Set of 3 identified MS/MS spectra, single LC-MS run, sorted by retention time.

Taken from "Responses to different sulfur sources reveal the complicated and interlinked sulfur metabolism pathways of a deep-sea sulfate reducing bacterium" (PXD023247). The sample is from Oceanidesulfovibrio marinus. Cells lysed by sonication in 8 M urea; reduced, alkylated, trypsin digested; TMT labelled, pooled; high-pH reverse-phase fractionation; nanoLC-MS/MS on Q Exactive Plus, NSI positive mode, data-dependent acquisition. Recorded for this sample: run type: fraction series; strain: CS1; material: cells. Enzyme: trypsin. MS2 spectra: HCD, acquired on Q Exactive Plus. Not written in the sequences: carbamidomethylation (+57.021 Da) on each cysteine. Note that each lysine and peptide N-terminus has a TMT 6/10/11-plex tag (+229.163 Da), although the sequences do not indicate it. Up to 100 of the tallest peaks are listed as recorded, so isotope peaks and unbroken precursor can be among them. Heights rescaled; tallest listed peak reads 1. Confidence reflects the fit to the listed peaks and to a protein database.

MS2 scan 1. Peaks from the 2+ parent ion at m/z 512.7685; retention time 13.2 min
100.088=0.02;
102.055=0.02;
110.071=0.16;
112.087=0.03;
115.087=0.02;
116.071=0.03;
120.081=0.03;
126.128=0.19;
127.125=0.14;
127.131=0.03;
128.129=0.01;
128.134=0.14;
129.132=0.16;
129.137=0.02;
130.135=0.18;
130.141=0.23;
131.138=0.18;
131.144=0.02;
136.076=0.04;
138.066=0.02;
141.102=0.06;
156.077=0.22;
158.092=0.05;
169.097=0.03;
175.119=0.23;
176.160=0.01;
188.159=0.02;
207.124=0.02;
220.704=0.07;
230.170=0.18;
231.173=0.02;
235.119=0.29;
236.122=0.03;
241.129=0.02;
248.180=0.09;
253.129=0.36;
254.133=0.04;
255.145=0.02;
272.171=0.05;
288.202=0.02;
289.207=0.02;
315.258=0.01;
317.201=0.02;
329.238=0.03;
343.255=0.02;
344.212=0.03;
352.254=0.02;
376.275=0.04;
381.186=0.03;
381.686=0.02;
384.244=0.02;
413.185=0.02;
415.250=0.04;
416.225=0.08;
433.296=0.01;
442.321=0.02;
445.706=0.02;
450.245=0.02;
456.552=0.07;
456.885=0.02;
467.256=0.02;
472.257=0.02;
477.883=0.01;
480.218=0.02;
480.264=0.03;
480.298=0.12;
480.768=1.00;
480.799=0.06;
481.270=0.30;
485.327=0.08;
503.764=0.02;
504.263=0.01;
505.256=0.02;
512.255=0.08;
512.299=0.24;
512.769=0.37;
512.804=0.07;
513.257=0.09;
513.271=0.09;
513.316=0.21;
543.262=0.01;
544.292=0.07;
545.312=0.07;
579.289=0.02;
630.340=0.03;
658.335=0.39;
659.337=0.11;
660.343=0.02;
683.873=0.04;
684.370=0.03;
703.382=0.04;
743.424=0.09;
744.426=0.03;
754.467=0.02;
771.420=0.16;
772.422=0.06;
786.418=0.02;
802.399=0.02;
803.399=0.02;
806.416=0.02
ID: LSDSAM[Oxidation]R
Confidence in the match: 0.90
Alternatives: none found
Protein's organism: Oceanidesulfovibrio marinus
Fragment assignments:
- immonium R-17, 112.087
- reporter ion, 126.128
- reporter ion, 127.125
- reporter ion, 127.131
- reporter ion, 128.129
- reporter ion, 128.134
- reporter ion, 129.132
- reporter ion, 129.137
- reporter ion, 130.135
- reporter ion, 130.141
- reporter ion, 131.138
- reporter ion, 131.144
- y1-17, 158.092
- y1, 175.119
- intact tag, 230.170
- intact tag iso1, 231.173
- a1, 315.258
- b1, 343.255
- y4-64, 416.225
- y4, 480.218
- parent-64^2, 480.768
- parent-64^2 iso1, 481.270
- parent-18^2, 503.764
- parent-18^2 iso1, 504.263
- parent^2, 512.769
- parent^2 iso1, 513.271
- b3, 545.312
- b5, 703.382
- b6-64, 786.418

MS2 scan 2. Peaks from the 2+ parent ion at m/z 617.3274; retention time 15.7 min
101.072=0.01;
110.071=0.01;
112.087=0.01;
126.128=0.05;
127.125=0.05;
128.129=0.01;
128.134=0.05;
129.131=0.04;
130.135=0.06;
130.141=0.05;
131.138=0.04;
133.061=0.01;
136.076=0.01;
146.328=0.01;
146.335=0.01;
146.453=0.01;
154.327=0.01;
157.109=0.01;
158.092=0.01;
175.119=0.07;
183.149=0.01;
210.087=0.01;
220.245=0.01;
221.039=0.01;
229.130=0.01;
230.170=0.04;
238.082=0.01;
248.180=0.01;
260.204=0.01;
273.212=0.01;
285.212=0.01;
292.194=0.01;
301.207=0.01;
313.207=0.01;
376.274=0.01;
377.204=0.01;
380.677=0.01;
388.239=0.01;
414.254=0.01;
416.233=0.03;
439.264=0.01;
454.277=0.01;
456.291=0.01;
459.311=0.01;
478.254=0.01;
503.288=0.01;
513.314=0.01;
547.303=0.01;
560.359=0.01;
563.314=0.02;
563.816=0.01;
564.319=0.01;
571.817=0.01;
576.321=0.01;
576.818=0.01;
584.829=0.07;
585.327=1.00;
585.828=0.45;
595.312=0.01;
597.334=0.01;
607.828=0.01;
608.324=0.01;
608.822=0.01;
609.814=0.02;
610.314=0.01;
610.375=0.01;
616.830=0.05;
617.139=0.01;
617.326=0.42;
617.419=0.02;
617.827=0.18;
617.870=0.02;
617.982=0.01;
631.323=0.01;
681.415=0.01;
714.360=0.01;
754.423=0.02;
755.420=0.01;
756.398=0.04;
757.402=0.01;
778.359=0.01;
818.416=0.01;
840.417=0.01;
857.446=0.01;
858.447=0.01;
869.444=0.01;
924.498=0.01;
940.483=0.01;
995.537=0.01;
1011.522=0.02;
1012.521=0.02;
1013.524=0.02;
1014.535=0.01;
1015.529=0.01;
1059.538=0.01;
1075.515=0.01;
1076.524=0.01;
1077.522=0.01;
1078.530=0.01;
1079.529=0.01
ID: ADGGTM[Oxidation]PLAR
Confidence in the match: 0.90
Alternatives: none found
Protein's organism: Oceanidesulfovibrio marinus
Fragment assignments:
- immonium R-17, 112.087
- reporter ion, 126.128
- reporter ion, 127.125
- reporter ion, 128.129
- reporter ion, 128.134
- reporter ion, 129.131
- reporter ion, 130.135
- reporter ion, 130.141
- reporter ion, 131.138
- y1-18, 157.109
- y1-17, 158.092
- y1, 175.119
- y2-17, 229.130
- intact tag, 230.170
- a1, 273.212
- b1, 301.207
- a2, 388.239
- b2, 416.233
- y4-17, 439.264
- y4, 456.291
- parent-64^2, 585.327
- parent-64^2 iso1, 585.828
- parent-18^2, 608.324
- parent-18^2 iso1, 608.822
- parent^2, 617.326
- parent^2 iso1, 617.827
- b5, 631.323
- b6-64, 714.360
- y8-64, 754.423
- y8-64 iso1, 755.420
- b6, 778.359
- y8, 818.416
- y9-64, 869.444
- b8-64, 924.498
- b9-64, 995.537
- b9, 1059.538

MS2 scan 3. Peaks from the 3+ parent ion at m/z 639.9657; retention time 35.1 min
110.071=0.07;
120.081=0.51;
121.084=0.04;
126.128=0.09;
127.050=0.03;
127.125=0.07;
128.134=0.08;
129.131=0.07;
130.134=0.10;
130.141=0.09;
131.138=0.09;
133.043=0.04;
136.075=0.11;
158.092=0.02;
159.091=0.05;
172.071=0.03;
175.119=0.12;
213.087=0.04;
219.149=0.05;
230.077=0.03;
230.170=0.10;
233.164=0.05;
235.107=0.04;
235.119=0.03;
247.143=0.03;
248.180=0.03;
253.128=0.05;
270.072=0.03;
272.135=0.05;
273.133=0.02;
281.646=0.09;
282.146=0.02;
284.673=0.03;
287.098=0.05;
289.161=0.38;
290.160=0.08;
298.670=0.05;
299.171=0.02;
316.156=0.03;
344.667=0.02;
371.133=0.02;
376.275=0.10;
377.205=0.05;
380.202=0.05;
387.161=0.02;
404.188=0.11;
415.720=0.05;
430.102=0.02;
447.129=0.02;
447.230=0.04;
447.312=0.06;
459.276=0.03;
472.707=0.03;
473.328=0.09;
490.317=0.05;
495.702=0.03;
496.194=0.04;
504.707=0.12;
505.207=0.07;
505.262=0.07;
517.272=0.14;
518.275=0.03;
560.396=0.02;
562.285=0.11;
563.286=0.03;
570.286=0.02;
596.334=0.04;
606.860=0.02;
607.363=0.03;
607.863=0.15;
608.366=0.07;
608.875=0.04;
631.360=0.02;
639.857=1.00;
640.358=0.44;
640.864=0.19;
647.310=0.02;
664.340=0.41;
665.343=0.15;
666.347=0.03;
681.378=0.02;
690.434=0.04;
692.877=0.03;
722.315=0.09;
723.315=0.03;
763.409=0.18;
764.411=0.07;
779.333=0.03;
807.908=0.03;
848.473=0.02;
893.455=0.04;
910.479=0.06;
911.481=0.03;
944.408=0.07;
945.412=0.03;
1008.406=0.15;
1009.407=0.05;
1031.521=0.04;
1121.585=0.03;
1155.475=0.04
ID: M[Oxidation]QGCGNDFVFIDNR
Confidence in the match: 0.99
Alternatives: none found
Protein's organism: Oceanidesulfovibrio marinus
Fragment assignments:
- immonium F, 120.081
- immonium F iso1, 121.084
- reporter ion, 126.128
- reporter ion, 127.125
- reporter ion, 128.134
- reporter ion, 129.131
- reporter ion, 130.134
- reporter ion, 130.141
- reporter ion, 131.138
- immonium C(cam), 133.043
- y1-17, 158.092
- GN internal, 172.071
- y1, 175.119
- FV-28 internal, 219.149
- ND internal, 230.077
- intact tag, 230.170
- FV internal, 247.143
- y2-17, 272.135
- GND internal, 287.098
- y2, 289.161
- b1, 377.205
- y3-17, 387.161
- y3, 404.188
- CGND internal, 447.129
- y7-17^2, 447.230
- b2, 505.262
- y4, 517.272
- y4 iso1, 518.275
- b3, 562.285
- b3 iso1, 563.286
- y5-17, 647.310
- y5, 664.340
- y5 iso1, 665.343
- y5 iso2, 666.347
- b4, 722.315
- b4 iso1, 723.315
- y6, 763.409
- y6 iso1, 764.411
- b5, 779.333
- y7-17, 893.455
- y7, 910.479
- y7 iso1, 911.481
- b7-64, 944.408
- b7-64 iso1, 945.412
- b7, 1008.406
- b7 iso1, 1009.407
- b8, 1155.475